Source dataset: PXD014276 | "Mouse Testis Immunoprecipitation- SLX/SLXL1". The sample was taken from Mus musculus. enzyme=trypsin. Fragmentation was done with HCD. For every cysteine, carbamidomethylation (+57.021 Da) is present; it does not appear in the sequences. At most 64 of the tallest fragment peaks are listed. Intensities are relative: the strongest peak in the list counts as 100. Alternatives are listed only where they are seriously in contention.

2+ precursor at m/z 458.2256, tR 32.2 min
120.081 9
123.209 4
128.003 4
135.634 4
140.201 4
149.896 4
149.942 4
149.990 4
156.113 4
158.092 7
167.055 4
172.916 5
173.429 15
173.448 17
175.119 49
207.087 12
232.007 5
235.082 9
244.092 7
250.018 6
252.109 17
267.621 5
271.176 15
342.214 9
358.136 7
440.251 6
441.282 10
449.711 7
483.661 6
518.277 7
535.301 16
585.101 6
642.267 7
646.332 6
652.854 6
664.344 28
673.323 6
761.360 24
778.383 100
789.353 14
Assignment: HNENFVR
Reliability: 0.99
Could also be: none found
Molecular formula: C39H58N14O12
Precursor error: +0.9 ppm
Bond coverage: 5 of 6
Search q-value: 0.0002
Protein: Tubulin polyglutamylase TTLL13 (Ttll13, A4Q9F6)
Stretches of unproven order: N4-F5
Annotation:
mz,ion
778.383,y6
175.119,y1
664.344,y5
761.360,y6-NH3
252.109,b2
535.301,y4
120.081,imm(F)
235.082,b2-NH3
358.136,NEN internal
158.092,y1-NH3
642.267,b5
449.711,precursor-NH3++
518.277,y4-NH3
244.092,NE internal
646.332,y5-H2O